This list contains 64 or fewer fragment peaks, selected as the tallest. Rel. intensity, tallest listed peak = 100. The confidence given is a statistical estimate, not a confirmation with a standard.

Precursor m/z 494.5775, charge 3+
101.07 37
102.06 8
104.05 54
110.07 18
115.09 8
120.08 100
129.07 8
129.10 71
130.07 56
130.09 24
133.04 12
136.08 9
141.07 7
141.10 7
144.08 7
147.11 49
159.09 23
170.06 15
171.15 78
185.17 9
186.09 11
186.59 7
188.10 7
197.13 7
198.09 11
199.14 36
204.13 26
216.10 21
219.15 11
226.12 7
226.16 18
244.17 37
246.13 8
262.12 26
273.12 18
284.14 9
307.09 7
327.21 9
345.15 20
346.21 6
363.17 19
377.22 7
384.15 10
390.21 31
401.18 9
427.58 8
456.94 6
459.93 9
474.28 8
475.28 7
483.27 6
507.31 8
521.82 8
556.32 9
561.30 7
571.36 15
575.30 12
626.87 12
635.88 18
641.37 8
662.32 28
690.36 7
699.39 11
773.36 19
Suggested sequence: VVFNTMQSGQWGK (prob. 0.99)
Modified residues: none
Bonds covered: 8 of 12
Protein: Galectin-4 (Lgals4, Q8K419)
Residues: 74-86
Precursor neutral mass: 1480.711 Da
Order taken from the database: N4-T5, M6-Q7, G9-Q10
Peak identities: {"y1": 147.11, "y2": 204.13, "y3": 390.21, "y5": 575.30, "y6": 662.32, "b2": 199.14, "b3": 346.21, "b5": 561.30, "y1-H2O": 129.10, "y1-NH3": 130.09, "y7-NH3": 773.36, "a2": 171.15, "int(GQ)": 186.09, "int(NT-CO)": 188.10, "int(NT-H2O)": 198.09, "int(NT)": 216.10, "int(FN)": 262.12, "int(QSG)": 273.12, "int(FNT-H2O)": 345.15, "int(FNT)": 363.17, "int(QSGQ)": 401.18, "Imm-Q": 101.07, "Imm-M": 104.05, "Imm-F": 120.08, "Imm-W": 159.09}

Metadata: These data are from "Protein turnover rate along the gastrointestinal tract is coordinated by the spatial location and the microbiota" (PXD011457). Derived from Mus musculus. Sample conditions: fraction: SAX fraction pH 11. The proteins had been digested by trypsin. The method of fragmentation was HCD.